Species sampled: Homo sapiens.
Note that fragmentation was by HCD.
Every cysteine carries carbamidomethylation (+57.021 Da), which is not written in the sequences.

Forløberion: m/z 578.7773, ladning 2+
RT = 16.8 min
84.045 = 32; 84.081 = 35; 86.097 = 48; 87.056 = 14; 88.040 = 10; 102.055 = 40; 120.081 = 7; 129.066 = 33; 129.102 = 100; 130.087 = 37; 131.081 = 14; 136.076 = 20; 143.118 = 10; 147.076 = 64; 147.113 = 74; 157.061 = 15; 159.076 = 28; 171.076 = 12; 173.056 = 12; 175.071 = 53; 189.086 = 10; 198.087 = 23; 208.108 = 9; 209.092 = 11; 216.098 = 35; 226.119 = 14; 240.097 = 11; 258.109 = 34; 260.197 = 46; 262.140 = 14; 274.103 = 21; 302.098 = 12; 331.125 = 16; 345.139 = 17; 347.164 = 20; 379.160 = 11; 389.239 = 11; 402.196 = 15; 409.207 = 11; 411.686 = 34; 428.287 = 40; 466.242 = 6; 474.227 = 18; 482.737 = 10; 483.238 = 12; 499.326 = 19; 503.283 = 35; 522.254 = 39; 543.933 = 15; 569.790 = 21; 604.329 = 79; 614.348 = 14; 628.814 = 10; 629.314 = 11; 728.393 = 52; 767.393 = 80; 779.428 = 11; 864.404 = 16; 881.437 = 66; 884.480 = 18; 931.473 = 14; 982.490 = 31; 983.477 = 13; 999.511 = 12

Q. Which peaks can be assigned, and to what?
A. 147.113 (y1 +K) | 260.197 (y2 +L) | 389.239 (y3 +E) | 503.283 (y4 +N) | 604.329 (y5 +T) | 767.393 (y6 +Y) | 881.437 (y7 +N) | 982.490 (y8 +T) | 175.071 (b2 +SS) | 129.102 (y1-H2O) | 130.087 (y1-NH3) | 864.404 (y7-NH3) | 482.737 (y8-H2O++) | 157.061 (b2-H2O) | 258.109 (b3-H2O) | 147.076 (a2) | 171.076 (internal-ST-H2O) | 189.086 (internal-ST) | 198.087 (internal-TN-H2O) | 216.098 (internal-TN) | 345.139 (internal-TNE) | 379.160 (internal-TNY) | 84.045 (Imm-E-H2O) | 84.081 (Imm-K-NH3) | 86.097 (Imm-L/I) | 87.056 (Imm-N) | 102.055 (Imm-E) | 136.076 (Imm-Y)

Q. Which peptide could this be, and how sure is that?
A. SSTNYTNELK
Assignment confidence: firm
Other contenders: nothing close

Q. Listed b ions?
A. b2.

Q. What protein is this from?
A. LIM domain and actin-binding protein 1 (LIMA1, Q9UHB6), residues 283 to 292.

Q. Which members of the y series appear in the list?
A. y1, y2, y3, y4, y5, y6, y7 and y8.